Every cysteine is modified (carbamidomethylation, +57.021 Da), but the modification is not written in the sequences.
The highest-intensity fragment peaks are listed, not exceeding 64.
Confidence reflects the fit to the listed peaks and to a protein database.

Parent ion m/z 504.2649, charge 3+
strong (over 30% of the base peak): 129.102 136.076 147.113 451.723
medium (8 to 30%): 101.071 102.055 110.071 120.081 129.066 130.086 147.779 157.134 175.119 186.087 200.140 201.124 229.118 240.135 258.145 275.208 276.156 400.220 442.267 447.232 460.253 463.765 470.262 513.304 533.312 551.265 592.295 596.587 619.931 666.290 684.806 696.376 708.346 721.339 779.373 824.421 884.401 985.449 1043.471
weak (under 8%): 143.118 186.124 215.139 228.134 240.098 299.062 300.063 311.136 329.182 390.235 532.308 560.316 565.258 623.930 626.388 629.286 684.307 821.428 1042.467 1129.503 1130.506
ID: not identified
Observed mass: 1509.773 Da

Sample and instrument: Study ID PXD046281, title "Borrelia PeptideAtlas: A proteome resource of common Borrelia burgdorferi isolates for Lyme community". In terms of species, the sample is from Borreliella burgdorferi. Sample conditions: run type: fraction series; strain: B31-5A4; extract: total proteome, high pH reversed-phase fractionation; fraction: fraction 9.